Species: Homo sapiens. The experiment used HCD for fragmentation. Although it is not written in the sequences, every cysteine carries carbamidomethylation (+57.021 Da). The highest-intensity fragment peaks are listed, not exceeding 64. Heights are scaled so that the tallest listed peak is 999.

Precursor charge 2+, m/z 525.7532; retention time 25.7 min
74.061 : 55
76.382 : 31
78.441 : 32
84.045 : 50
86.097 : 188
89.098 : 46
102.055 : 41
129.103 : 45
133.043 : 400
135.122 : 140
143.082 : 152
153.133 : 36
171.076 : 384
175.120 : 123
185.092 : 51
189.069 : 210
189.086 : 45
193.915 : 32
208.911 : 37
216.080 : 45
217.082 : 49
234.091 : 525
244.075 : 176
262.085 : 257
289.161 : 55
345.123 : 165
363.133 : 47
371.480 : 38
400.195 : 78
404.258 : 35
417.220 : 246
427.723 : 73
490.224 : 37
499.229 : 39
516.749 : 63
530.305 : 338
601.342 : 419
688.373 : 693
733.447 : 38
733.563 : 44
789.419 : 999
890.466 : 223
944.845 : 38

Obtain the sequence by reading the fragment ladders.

The 2+ precursor at m/z 525.7532 corresponds to a neutral mass of 1049.492 Da.

We read the y series from the C-terminus, starting from water plus a proton (19.018):
y1 175.120: +156.102 = R
y2 289.161: +114.041 = N
y3 417.220: +128.059 = Q
y4 530.305: +113.085 = L/I
y5 601.342: +71.037 = A
y6 688.373: +87.031 = S
y7 789.419: +101.046 = T
y8 890.466: +101.047 = T
MH+ - last y ion: 160.03 = C(+57.02)

The b series is read from the N-terminus and starts from a proton (1.007):
b2 262.085: +261.078 = a gap that could be C(+57.02) + T, or M(+15.99) + N
b3 363.133: +101.048 = T

Matched peptide: CTTSAIQNR. Calculated mass: 1049.492 Da. These steps cannot tell L from I.

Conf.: almost certain, 99%
Marked peaks:
  789.42 y7
  688.37 y6
  234.09 a2
  601.34 y5
  133.04 a1
  171.08 int. TS-H2O
  530.31 y4
  262.09 b2
  417.22 y3
  890.47 y8
  86.10 imm(L/I)
  244.08 b2-H2O
  345.12 b3-H2O
  175.12 y1
  400.20 y3-NH3
  516.75 precursor-H2O^2
  74.06 imm(T)
  289.16 y2
  84.05 imm(Q-NH3)
  363.13 b3
  189.09 int. TS